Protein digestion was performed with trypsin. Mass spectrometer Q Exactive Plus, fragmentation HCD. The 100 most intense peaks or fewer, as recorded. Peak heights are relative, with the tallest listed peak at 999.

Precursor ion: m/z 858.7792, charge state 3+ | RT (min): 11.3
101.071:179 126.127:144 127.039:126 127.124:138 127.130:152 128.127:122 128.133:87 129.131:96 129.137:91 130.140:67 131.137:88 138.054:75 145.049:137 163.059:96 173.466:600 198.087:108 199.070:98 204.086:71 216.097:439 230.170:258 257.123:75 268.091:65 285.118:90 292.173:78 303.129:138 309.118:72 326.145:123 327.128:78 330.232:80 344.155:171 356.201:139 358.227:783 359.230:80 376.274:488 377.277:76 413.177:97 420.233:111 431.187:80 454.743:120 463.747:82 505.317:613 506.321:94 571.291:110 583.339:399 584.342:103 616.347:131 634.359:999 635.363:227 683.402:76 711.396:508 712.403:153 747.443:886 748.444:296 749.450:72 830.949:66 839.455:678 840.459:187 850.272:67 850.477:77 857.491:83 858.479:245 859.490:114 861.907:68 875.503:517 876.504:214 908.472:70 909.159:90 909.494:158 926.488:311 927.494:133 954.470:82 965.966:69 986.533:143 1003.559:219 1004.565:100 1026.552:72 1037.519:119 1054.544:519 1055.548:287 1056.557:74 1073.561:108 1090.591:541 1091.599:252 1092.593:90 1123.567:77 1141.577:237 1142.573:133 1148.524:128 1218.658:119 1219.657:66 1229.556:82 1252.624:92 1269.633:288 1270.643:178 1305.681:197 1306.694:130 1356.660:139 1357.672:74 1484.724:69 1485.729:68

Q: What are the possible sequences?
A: (tmt)-QPQQQSQSQSQSQQLEEK(tmt)
How sure: 0.99

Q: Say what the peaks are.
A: 376.27 is y1 | 505.32 is y2 | 634.36 is y3 | 747.44 is y4 | 875.50 is y5 | 1003.56 is y6 | 1090.59 is y7 | 1218.66 is y8 | 1305.68 is y9 | 358.23 is b1 | 583.34 is b3 | 711.40 is b4 | 839.46 is b5 | 926.49 is b6 | 1054.54 is b7 | 1141.58 is b8 | 1269.63 is b9 | 1356.66 is b10 | 1484.72 is b11 | 616.35 is y3-18 | 986.53 is y6-17 | 1073.56 is y7-17 | 908.47 is b6-18 | 1037.52 is b7-17 | 1123.57 is b8-18 | 330.23 is a1 | 683.40 is a4 | 1026.55 is a7 | 198.09 is int. QS-18 | 216.10 is int. QS | 257.12 is int. QQ | 285.12 is int. SQS-18 | 303.13 is int. SQS | 326.15 is int. QQS-18 | 344.16 is int. QQS | 431.19 is int. QSQS | 101.07 is imm(Q) | 230.17 is tag ion | 126.13 is tag reporter | 127.12 is tag reporter | 127.13 is tag reporter | 128.13 is tag reporter | 128.13 is tag reporter | 129.13 is tag reporter | 129.14 is tag reporter | 130.14 is tag reporter | 131.14 is tag reporter | 359.23 is b1 13C | 377.28 is y1 13C | 506.32 is y2 13C | 584.34 is b3 13C | 635.36 is y3 13C | 712.40 is b4 13C | 748.44 is y4 13C | 749.45 is y4 13C2 | 840.46 is b5 13C | 876.50 is y5 13C | 927.49 is b6 13C | 1004.57 is y6 13C | 1055.55 is b7 13C | 1056.56 is b7 13C2 | 1091.60 is y7 13C | 1092.59 is y7 13C2 | 1142.57 is b8 13C | 1219.66 is y8 13C | 1270.64 is b9 13C | 1306.69 is y9 13C | 1357.67 is b10 13C | 1485.73 is b11 13C

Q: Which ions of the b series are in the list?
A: b1, b3, b4, b5, b6, b7, b8, b9, b10 and b11.